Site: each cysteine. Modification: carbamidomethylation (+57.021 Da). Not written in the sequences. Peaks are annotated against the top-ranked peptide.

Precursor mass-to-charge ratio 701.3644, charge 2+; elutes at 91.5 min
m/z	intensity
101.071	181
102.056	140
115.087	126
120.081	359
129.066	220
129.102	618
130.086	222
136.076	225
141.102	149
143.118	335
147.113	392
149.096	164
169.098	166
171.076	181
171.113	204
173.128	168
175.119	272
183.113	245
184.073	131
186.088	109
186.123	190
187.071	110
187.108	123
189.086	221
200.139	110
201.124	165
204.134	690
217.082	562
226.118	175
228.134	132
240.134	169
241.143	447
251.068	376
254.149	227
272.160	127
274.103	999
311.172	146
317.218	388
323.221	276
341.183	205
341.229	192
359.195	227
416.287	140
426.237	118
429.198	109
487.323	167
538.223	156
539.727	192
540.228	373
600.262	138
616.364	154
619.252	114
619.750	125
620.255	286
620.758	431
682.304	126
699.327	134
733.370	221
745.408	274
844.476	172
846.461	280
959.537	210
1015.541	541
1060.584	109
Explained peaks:
102.056 Imm-E
129.102 y1-H2O
130.086 y1-NH3
147.113 y1
186.123 y2-H2O
187.108 y2-NH3
189.086 a2
204.134 y2
217.082 b2
228.134 int. GLG
274.103 b3
317.218 y3
416.287 y4
429.198 int. VEEA
487.323 y5
616.364 y6
745.408 y7
844.476 y8
1015.541 y10
Ranking:
* TDGLGNVEEAVIGK (confidence 0.99)
PTMs: none; Intensity explained: 40%; From protein: Uncharacterized protein (D9Q98_004162, A0A9D4TRS4); Organism: Chlorella vulgaris; Precursor neutral mass: 1400.714 Da; Order not fixed by the main ion series: T1-D2, G5-N6

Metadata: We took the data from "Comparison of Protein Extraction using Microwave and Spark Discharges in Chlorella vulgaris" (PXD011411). The sample derives from Chlorella vulgaris. The sample: material: whole cells; treatment: spark discharge; extract: pellet; time: directly processed. The protein sample was treated with trypsin for digestion. MS/MS on Q Exactive, fragmentation by HCD.